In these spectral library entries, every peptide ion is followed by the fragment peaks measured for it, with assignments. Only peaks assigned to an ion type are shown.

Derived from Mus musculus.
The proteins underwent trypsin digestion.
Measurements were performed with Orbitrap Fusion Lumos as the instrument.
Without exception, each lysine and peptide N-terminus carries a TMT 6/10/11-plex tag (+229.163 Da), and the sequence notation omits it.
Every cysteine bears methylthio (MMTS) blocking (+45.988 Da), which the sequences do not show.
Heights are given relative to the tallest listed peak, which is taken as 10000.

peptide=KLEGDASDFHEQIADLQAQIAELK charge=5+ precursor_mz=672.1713
101.071 (1046) Q immonium
102.055 (272) E immonium
110.071 (751) H immonium
120.081 (932) F immonium
185.128 (233) int. IA
187.071 (177) int. EG
200.103 (672) int. QA
201.087 (302) int. AE
230.170 (1976) intact tag
242.150 (329) int. QI
258.109 (183) int. EQ
313.187 (245) int. QIA
314.171 (192) int. IAE
376.275 (4266) y1
415.281 (355) b3²⁺
428.214 (177) int. QIAD
456.790 (229) y6-H2O²⁺
489.360 (3248) y2
501.305 (839) b5²⁺
520.280 (638) b10³⁺
536.824 (216) b6²⁺
563.295 (1293) b11³⁺
563.628 (1558) b11³⁺+i
587.428 (593) b1
600.391 (459) y3-H2O
605.980 (4449) b12³⁺
618.402 (2832) y3
637.853 (2815) b8²⁺
643.675 (2308) b13³⁺
667.354 (1345) b14³⁺
689.439 (4882) y4
705.697 (10000) b15³⁺
711.386 (1117) b9²⁺
743.393 (1277) b16³⁺
779.916 (1116) b10²⁺
786.077 (1392) b17³⁺
802.523 (1411) y5
809.757 (439) b18³⁺
810.090 (1026) b18³⁺+i
844.437 (1070) b11²⁺
908.466 (779) b12²⁺
1001.610 (219) b5
1058.041 (731) b15²⁺
1058.542 (1080) b15²⁺+i
1114.584 (432) b16²⁺
1274.694 (303) b8
1421.762 (254) b9
Est. probability: 0.99

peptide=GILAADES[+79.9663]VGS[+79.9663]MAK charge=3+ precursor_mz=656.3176
102.055 (1143) E immonium
143.081 (580) int. AA
159.076 (350) int. AD-CO
187.071 (595) int. AD
217.081 (314) int. DE-CO
227.066 (508) int. DE-H2O
230.170 (1534) intact tag
245.076 (879) int. DE
258.108 (626) int. AAD
287.191 (568) b1
316.114 (267) int. ADE
372.280 (888) a2
376.275 (2785) y1
387.151 (556) int. AADE
400.275 (2161) b2
447.312 (4700) y2
485.364 (423) a3
513.359 (4589) b3
556.402 (485) a4
584.396 (8703) b4
770.460 (10000) b6
871.508 (585) a7
899.503 (2427) b7
968.524 (2123) b8-H3PO4
Est. probability: 0.99

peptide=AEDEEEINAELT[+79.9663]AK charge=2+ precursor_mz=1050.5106
102.055 (802) E immonium
230.170 (10000) intact tag
273.212 (1344) a1
301.207 (1894) b1
370.124 (922) int. EEE-H2O
376.275 (5069) y1
388.134 (708) int. EEE
402.255 (780) a2
430.249 (1998) b2
447.312 (4311) y2
530.348 (1826) y3-H3PO4
545.276 (4185) b3
643.434 (1881) y4-H3PO4
646.324 (466) a4
674.319 (1517) b4
772.479 (909) y5-H3PO4
803.360 (1701) b5
904.408 (1495) a6
932.402 (3736) b6
957.553 (1610) y7-H3PO4
1045.488 (1148) b7
1046.491 (1283) b7+i
1070.639 (768) y8-H3PO4
1159.529 (1742) b8
1160.531 (2328) b8+i
1230.566 (1173) b9
1359.607 (1209) b10
1360.612 (1988) b10+i
Est. probability: 0.99